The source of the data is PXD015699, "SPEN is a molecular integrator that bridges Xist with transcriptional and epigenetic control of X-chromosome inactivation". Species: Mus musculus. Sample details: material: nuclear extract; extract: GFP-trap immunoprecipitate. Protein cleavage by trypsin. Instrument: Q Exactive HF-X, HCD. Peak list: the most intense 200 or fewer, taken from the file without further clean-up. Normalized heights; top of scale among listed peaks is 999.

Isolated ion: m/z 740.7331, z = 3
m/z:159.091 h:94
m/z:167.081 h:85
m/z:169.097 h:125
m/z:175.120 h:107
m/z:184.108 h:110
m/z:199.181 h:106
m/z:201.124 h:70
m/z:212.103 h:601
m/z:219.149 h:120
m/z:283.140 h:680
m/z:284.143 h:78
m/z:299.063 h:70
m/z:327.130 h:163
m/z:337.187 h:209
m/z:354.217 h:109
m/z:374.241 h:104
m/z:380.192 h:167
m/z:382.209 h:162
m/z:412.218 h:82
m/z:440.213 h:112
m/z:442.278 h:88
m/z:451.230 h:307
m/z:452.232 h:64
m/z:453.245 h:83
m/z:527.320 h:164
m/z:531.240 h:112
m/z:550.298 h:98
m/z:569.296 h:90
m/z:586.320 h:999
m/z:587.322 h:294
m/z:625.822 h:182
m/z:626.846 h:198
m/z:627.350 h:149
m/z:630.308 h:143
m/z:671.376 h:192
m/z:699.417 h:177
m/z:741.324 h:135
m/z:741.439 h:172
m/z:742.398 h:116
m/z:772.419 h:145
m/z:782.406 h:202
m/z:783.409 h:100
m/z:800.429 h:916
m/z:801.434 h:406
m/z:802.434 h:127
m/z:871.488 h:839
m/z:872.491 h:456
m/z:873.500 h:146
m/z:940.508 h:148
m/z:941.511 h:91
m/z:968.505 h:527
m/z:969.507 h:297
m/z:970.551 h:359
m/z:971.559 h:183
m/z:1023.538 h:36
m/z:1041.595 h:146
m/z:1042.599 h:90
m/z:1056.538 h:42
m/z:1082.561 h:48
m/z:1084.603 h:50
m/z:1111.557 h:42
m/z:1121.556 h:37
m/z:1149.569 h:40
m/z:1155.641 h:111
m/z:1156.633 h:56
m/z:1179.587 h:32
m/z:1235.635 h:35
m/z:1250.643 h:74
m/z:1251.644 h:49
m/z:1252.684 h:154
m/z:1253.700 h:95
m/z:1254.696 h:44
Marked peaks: 374.241 y(3) +NIK; 586.320 y(5) +PD; 699.417 y(6) +L; 871.488 y(8) +AT; 970.551 y(9) +V; 1041.595 y(10) +A; 1155.641 y(11) +N; 1252.684 y(12) +P; 626.846 y(12)++; 531.240 b(5); 630.308 b(6) +V; 800.429 b(8) +GI; 968.505 b(10) +PA; 1179.587 b(12) +PN; 1250.643 b(13) +A; 625.822 b(13)++; 569.296 y(5)-NH3; 782.406 b(8)-H2O; 772.419 a(8); 940.508 a(10); 169.097 internal PA; 184.108 internal PN-CO; 212.103 internal PN; 283.140 internal APN; 327.130 internal PDN; 380.192 internal PAPN; 382.209 internal PNAV; 440.213 internal LPDN; 451.230 internal PAPNA; 453.245 internal PNAVA; 550.298 internal PAPNAV; 284.143 internal APN iso1; 452.232 internal PAPNA iso1; 587.322 y(5) iso1; 627.350 y(12)++ iso1; 783.409 b(8)-H2O iso1; 801.434 b(8) iso1; 802.434 b(8) iso2; 872.491 y(8) iso1; 873.500 y(8) iso2; 941.511 a(10) iso1; 969.507 b(10) iso1; 971.559 y(9) iso1; 1042.599 y(10) iso1; 1251.644 b(13) iso1
Assignment: [+42.0106]-SGSKEVGIPAPNAVATLPDNIK
Estimated probability: 0.99
Close rivals: none
Modified residues: acetylation on the N-terminus
Elemental formula: C97H162N26O33
Share of listed intensity explained: 82%
Bond coverage: 11 of 21
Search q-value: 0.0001
Observed mass: 2219.177 Da
Residues the ladder does not order: S1-E5, G7-I8, P9-A10, A15-T16, P18-D19, N20-K22